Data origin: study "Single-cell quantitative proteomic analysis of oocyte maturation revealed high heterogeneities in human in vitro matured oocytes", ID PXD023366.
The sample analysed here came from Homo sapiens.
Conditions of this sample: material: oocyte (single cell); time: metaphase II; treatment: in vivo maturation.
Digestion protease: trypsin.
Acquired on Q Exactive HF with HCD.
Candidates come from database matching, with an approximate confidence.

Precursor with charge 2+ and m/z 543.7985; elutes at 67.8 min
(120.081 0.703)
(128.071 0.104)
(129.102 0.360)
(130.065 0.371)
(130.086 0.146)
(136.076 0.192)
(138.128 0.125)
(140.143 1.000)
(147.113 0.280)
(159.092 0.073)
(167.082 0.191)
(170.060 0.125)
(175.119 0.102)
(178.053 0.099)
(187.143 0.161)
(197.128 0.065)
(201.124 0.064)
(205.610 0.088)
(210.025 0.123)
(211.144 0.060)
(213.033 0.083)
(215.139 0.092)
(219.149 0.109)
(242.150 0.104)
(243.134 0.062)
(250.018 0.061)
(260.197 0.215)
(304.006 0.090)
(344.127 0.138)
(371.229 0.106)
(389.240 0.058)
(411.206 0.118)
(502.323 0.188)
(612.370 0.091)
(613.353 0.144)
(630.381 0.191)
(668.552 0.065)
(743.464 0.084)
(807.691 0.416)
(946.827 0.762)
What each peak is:
y1 147.11
y2 260.20
y3 389.24
y4 502.32
y5 630.38
y6 743.46
b3 344.13
y1-H2O 129.10
y1-NH3 130.09
y3-H2O 371.23
y5-H2O 612.37
y5-NH3 613.35
Interpretation: (pyro)-QMTLQLELK
Est. probability: 99%
Other contenders: nothing close
Modifications: cyclisation to pyroglutamate on the N-terminus; Chemical formula: C48H83N11O15S; Error: +3.1 ppm; Explained intensity: 26%; Bond coverage: 6 of 8; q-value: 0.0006; Taxon: Homo sapiens; Residues whose order the peaks leave open: Q1-T3